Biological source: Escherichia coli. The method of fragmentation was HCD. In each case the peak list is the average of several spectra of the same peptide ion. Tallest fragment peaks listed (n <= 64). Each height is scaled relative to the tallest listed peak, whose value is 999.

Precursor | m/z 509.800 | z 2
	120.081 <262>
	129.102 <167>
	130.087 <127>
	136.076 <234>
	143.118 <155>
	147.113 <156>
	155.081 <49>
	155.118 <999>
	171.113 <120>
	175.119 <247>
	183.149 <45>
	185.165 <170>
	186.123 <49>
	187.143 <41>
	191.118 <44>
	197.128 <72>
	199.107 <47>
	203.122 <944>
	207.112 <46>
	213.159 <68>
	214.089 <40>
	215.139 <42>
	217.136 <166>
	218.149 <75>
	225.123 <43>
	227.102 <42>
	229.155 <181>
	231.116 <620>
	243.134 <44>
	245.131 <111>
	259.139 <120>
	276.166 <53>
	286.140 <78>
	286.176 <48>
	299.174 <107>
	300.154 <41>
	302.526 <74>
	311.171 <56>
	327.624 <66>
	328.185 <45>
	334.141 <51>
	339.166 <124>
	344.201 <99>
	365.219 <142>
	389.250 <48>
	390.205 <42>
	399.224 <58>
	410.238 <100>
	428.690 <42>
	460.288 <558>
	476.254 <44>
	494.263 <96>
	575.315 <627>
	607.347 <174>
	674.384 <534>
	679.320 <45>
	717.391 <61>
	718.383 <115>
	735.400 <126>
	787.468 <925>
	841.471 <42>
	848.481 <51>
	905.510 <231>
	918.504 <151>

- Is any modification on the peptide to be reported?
  No, none.

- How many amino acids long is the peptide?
  9 residues.

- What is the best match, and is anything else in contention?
  IGIQIEFAK
Confidence: 99%
Could also be: -

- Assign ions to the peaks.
  120.081 (Imm-F) | 905.510 (y(8)) | 607.347 (y(5)) | 129.102 (y(1)-18) | 147.113 (y(1)) | 143.118 (a(2)) | 365.219 (y(3)) | 130.087 (y(1)-17) | 735.400 (y(6)) | 171.113 (b(2)) | 718.383 (y(6)-17) | 494.263 (y(4)) | 218.149 (y(2)) | 717.391 (y(6)-18) | 848.481 (y(7)) | 476.254 (y(4)-18)

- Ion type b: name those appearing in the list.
  b2.

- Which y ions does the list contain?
  y1, y2, y3, y4, y5, y6, y7 and y8.

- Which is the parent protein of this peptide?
  Large ribosomal subunit protein uL15 (rplO, P02413), residues 101 to 109.

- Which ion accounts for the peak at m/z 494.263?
  The ion y(4) gives the peak at m/z 494.263; it corresponds to the last 4 residues (EFAK), charge 1+.